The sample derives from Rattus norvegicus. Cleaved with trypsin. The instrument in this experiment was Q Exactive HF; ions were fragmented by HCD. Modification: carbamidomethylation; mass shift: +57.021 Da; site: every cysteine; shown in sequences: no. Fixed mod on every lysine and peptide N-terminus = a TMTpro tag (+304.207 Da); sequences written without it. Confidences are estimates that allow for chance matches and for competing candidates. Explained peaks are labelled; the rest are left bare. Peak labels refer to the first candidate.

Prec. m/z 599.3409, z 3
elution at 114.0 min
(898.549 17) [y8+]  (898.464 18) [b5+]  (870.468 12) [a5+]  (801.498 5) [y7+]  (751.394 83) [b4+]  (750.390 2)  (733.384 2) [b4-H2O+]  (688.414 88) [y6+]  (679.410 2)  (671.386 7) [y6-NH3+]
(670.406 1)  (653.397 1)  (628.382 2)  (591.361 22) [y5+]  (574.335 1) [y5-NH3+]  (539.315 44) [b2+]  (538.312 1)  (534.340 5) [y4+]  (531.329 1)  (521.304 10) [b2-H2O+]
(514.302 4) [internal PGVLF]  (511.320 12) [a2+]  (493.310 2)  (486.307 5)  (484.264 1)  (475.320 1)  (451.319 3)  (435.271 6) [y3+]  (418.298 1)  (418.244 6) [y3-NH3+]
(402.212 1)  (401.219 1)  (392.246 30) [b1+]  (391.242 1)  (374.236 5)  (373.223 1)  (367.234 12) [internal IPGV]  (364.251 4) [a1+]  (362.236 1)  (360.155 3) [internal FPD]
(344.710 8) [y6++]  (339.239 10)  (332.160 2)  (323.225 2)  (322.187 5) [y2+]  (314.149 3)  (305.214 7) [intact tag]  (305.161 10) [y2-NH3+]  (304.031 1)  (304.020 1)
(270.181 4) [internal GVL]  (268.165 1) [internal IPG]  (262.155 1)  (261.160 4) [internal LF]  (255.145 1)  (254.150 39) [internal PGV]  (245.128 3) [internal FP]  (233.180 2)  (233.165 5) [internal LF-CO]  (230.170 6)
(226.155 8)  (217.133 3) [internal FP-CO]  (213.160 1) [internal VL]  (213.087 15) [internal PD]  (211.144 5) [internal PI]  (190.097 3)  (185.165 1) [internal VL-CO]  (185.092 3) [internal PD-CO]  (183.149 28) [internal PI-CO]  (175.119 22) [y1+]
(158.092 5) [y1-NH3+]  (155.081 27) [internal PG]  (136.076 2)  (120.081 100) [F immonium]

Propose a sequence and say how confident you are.
SFPDFPIPGVLFR
Certainty: 0.99
Close rivals: none

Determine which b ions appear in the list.
b1, b2, b4 and b5.

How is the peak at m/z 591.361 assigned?
mz=591.361; ion=y5+; description=the last 5 residues (GVLFR), charge 1+

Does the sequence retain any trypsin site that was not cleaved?
Missed cleavages: none.